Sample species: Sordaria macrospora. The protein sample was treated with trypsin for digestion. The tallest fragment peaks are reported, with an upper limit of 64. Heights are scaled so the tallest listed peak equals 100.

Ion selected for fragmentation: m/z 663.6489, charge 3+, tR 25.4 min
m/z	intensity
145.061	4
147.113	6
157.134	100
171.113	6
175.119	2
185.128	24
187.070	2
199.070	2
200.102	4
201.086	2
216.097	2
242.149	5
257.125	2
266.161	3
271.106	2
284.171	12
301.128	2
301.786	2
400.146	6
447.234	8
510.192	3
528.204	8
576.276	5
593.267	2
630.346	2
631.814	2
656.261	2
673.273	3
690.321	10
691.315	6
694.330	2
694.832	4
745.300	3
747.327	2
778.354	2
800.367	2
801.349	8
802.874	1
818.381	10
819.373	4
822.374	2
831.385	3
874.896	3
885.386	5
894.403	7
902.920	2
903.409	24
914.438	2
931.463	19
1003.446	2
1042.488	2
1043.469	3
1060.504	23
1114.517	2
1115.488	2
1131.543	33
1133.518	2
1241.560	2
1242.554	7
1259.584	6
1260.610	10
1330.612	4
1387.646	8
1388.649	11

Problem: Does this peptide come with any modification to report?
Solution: Modifications to report: none.

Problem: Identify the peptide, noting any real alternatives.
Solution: AIGSGSEGAQAELQNEYHK [near certain, 99%]

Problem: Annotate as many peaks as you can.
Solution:
m/z 145.061: int. GS
m/z 147.113: y1
m/z 157.134: a2
m/z 171.113: int. IG
m/z 185.128: b2
m/z 187.070: int. EG
m/z 200.102: int. AQ
m/z 201.086: int. AE
m/z 242.149: b3
m/z 257.125: int. GAQ
m/z 266.161: y2-H2O
m/z 284.171: y2
m/z 301.128: int. YH
m/z 447.234: y3
m/z 576.276: y4
m/z 690.321: y5
m/z 694.330: y12++
m/z 800.367: y6-H2O
m/z 801.349: y6-NH3
m/z 818.381: y6
m/z 822.374: y15-NH3++
m/z 894.403: y17-NH3++
m/z 914.438: y7-NH3
m/z 931.463: y7
m/z 1042.488: y8-H2O
m/z 1043.469: y8-NH3
m/z 1060.504: y8
m/z 1114.517: y9-NH3
m/z 1131.543: y9
m/z 1259.584: y10
m/z 1387.646: y12
m/z 1388.649: y12 isotope

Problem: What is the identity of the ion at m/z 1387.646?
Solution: Peak at m/z 1387.646, assigned y12: the last 12 residues (GAQAELQNEYHK), charge 1+.